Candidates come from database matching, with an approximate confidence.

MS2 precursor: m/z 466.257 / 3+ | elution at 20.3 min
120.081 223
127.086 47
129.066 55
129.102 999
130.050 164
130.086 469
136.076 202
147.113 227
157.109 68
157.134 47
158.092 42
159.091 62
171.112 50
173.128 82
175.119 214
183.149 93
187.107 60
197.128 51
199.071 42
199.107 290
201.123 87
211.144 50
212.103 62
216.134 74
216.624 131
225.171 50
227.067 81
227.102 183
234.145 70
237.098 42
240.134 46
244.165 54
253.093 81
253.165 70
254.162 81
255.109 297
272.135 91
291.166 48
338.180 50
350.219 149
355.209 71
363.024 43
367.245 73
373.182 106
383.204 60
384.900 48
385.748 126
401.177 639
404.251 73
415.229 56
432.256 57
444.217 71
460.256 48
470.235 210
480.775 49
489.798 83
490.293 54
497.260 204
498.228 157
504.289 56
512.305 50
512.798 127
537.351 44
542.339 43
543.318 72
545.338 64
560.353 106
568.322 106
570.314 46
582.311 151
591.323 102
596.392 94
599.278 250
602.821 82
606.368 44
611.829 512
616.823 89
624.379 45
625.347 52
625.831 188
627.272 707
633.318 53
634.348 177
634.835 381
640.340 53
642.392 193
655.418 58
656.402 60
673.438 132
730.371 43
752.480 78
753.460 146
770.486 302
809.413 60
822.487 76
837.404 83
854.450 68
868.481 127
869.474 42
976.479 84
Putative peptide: (+42.01)-SDRPEPLRLGSK
Estimated probability: 99%
Close rivals: none found
Elemental formula: C59H101N19O20; Monoisotopic mass: 1395.7470 Da; Cleavages seen: 11 of 11; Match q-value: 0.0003; Protein: Peroxiredoxin-6 (AA0117_g2422, A0A177E5N4); Position in protein: 2-13; Neutral mass: 1395.749 Da; Residues whose order the peaks leave open: none
Annotation:
| m/z | ion |
|---|---|
| 129.102 | y(1)-H2O |
| 130.050 | b(1) |
| 130.086 | y(1)-NH3 |
| 147.113 | y(1) |
| 171.112 | internal-LG |
| 183.149 | internal-PL-CO |
| 199.107 | internal-PE-CO |
| 211.144 | internal-PL |
| 216.134 | y(2)-H2O |
| 227.067 | b(2)-H2O |
| 227.102 | internal-PE |
| 234.145 | y(2) |
| 254.162 | internal-RP |
| 272.135 | internal-DR |
| 291.166 | y(3) |
| 367.245 | internal-PLR |
| 373.182 | a(3) |
| 383.204 | internal-RPE |
| 384.900 | y(10)(3+) |
| 385.748 | y(7)(2+) |
| 401.177 | b(3) |
| 404.251 | y(4) |
| 460.256 | p-H2O(3+) |
| 470.235 | a(4) |
| 497.260 | b(8)(2+) |
| 498.228 | b(4) |
| 537.351 | internal-PLRLG |
| 542.339 | y(5)-H2O |
| 560.353 | y(5) |
| 582.311 | b(10)(2+) |
| 599.278 | a(5) |
| 616.823 | b(11)-H2O(2+) |
| 624.379 | internal-PLRLGS |
| 625.347 | y(11)-H2O(2+) |
| 625.831 | b(11)(2+) |
| 627.272 | b(5) |
| 655.418 | y(6)-H2O |
| 656.402 | y(6)-NH3 |
| 673.438 | y(6) |
| 752.480 | y(7)-H2O |
| 753.460 | y(7)-NH3 |
| 770.486 | y(7) |
| 809.413 | a(7) |
| 837.404 | b(7) |
| 976.479 | b(8)-NH3 |

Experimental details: Recorded for this sample: organism: Alternaria alternata; material: resting conidia. The enzyme used for digestion was trypsin. Spectra from Q Exactive.